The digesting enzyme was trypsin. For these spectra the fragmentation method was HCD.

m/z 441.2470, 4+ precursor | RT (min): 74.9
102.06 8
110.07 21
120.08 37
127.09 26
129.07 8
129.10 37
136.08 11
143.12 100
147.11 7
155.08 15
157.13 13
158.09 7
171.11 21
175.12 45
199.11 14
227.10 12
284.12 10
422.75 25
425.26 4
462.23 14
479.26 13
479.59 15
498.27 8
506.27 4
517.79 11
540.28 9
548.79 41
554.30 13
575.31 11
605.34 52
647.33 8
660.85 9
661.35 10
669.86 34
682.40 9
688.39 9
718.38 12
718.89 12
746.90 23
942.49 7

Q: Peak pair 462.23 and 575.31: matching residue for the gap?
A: The observed gap, 113.08, agrees with the residue mass of leucine or isoleucine (L/I), 113.08.

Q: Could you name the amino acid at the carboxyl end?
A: Arginine (R)

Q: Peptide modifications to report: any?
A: No, there is none to report.

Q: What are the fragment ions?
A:
102.06: imm(E)
110.07: imm(H)
127.09: int. GP-CO
143.12: a2+
155.08: int. GP
158.09: y1-NH3+
171.11: b2+
175.12: y1+
199.11: int. PE-CO
227.10: int. PE
284.12: int. GPE
422.75: y7++
462.23: y4+
479.26: y12+++
479.59: y12+++ isotope
498.27: y13+++
540.28: y9-NH3++
548.79: y9++
575.31: y5+
605.34: y10++
660.85: y11-H2O++
661.35: y11-NH3++
669.86: y11++
688.39: y6+
718.38: y12++
718.89: y12++ isotope
746.90: y13++
942.49: y8-NH3+

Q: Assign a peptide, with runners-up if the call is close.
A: GLVGPELHDRLLSAER [confident, 99%]